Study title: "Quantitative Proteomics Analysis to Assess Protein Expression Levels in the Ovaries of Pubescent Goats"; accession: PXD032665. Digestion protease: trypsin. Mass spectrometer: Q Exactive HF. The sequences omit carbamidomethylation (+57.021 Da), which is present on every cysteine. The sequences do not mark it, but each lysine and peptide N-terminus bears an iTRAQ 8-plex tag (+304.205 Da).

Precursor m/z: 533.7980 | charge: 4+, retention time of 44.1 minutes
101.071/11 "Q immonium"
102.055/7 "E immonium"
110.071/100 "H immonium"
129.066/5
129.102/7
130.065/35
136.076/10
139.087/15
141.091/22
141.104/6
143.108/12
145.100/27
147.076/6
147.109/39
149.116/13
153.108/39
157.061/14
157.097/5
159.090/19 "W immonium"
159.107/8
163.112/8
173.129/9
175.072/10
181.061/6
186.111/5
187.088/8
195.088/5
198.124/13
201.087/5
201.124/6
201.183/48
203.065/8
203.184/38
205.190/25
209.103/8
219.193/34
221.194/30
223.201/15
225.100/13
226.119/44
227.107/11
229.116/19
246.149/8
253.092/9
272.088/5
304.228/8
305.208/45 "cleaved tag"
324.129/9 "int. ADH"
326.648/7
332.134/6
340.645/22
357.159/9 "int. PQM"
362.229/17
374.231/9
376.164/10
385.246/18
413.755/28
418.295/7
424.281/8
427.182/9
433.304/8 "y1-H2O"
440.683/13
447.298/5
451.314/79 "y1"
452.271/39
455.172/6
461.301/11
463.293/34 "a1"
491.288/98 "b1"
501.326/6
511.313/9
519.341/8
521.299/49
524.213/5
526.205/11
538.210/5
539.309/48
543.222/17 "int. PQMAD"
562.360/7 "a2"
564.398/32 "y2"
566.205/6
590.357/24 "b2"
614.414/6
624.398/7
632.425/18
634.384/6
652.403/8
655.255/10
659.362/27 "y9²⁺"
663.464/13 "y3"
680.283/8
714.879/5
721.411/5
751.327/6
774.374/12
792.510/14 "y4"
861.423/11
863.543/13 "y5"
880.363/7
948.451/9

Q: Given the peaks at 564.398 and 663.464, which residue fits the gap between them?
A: The distance between the peaks is 99.066, which fits the residue mass of valine (V), 99.068.

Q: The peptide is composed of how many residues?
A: Length: 13 residues.

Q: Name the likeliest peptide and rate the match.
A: WVPQMADHAEVLK - almost certain, 99%

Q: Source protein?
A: Hydroxymethylglutaryl-CoA lyase, mitochondrial (HMGCL, A0A8C2SJ63), residues 81 to 93.

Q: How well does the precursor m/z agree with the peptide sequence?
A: The mass error is -3.8 ppm, as the calculated m/z is 533.8000.

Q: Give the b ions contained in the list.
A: b1 and b2.